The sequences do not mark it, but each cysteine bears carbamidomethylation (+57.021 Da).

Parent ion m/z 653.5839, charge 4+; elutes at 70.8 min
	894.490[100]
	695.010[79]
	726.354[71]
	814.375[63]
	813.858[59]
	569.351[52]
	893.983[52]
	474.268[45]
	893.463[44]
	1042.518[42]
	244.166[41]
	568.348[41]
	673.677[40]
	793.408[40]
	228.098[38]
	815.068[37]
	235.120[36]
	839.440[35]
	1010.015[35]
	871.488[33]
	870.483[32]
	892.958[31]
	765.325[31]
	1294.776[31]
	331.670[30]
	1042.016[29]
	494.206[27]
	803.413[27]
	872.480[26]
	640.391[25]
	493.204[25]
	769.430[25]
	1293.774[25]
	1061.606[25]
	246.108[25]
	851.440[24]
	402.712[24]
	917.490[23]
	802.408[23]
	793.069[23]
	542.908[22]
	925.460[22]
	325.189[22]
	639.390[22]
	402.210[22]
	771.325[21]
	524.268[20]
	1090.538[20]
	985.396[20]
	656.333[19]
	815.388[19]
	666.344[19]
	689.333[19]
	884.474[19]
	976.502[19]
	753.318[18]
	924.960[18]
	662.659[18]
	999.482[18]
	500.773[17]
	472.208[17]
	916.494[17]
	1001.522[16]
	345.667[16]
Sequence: AVSTGLPHM[+15.9949]IQELQNHIHDEGLR
Conf.: 90%
Modifications: oxidation on M9
Calculated mass: 2610.2973 Da
Explained intensity: 28%
Taxon: Homo sapiens
Observed mass: 2610.306 Da
Assigned peaks: 695.010 [y17(3+)], 726.354 [y6], 474.268 [y4], 893.463 [y15-CH4SO(2+) 13C], 1042.518 [y17(2+) 13C], 839.440 [y7], 1010.015 [y17-CH4SO(2+)], 892.958 [y15-CH4SO(2+)], 1042.016 [y17(2+)], 851.440 [y14(2+)], 925.460 [y15(2+) 13C], 1090.538 [y9], 666.344 [y11(2+)], 976.502 [y8], 924.960 [y15(2+)], 662.659 [y16(3+)]

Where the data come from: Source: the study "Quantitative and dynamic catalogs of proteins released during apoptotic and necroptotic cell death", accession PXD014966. Sample from Homo sapiens. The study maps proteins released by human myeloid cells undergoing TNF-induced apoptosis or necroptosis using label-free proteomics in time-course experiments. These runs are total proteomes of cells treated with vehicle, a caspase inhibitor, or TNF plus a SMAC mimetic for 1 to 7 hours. The sample: time: 7 h; method: label-free. Protein digestion was performed with trypsin. Spectra were acquired by HCD fragmentation.